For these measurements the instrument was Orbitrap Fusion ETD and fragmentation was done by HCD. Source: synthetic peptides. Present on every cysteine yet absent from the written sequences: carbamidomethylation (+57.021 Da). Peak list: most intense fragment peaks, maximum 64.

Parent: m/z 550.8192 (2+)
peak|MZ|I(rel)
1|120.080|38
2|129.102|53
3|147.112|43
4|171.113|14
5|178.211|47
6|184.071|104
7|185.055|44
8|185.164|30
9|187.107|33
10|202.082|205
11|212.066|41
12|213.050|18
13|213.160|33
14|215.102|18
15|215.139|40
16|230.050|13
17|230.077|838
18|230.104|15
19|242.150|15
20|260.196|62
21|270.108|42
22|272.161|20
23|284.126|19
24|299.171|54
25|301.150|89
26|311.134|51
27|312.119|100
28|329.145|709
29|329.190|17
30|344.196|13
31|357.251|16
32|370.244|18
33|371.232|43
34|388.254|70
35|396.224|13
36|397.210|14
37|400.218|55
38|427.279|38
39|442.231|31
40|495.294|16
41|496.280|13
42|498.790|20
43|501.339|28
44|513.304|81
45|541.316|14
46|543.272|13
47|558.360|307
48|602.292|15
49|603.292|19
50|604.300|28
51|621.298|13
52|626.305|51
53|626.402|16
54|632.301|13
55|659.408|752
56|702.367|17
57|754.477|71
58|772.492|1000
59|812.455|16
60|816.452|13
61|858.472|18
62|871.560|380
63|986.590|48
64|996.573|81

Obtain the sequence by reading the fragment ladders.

Neutral precursor mass: 1099.624 Da, from m/z 550.8192 at charge 2+.

Reading the y ions from the C-terminus, with water plus a proton (19.018) as the start:
y1 147.112: +128.094 = K
y2 260.196: +113.084 = L/I
y3 388.254: +128.058 = Q
y4 501.339: +113.085 = L/I
y5 558.360: +57.021 = G
y6 659.408: +101.048 = T
y7 772.492: +113.084 = L/I
y8 871.560: +99.068 = V
y9 986.590: +115.030 = D
The gap from the last y ion to the whole peptide (MH+) is 114.04, which corresponds to N

b series from the N-terminal end, starting value H+ (1.007):
b2 230.077: +229.070 = perhaps D + N (order unknown)
b3 329.145: +99.068 = V
b4 442.231: +113.086 = L/I
b5 543.272: +101.041 = T

NDVLTGLQLK, calculated mass 1099.624 Da, is the peptide that was matched. Note that the steps do not separate L from I.

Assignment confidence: 0.99
Annotation:
- y7, 772.492
- b2, 230.077
- y6, 659.408
- b3, 329.145
- y8, 871.560
- y5, 558.360
- a2, 202.082
- b3-NH3, 312.119
- a3, 301.150
- y7-H2O, 754.477
- y3, 388.254
- y2, 260.196
- internal TGLQ, 400.218
- internal GLQ, 299.171
- y1-H2O, 129.102
- b3-H2O, 311.134
- y9, 986.590
- y1, 147.112
- y3-NH3, 371.232
- b2-H2O, 212.066
- internal LT, 215.139
- y8-H2O^2, 427.279
- internal DV-CO, 187.107
- internal VL, 213.160
- b4, 442.231
- internal VL-CO, 185.164
- y4, 501.339
- internal LTG, 272.161
- b2-NH3, 213.050
- internal DV, 215.102
- y3-H2O, 370.244
- internal LQ, 242.150
- internal GL, 171.113
- b5, 543.272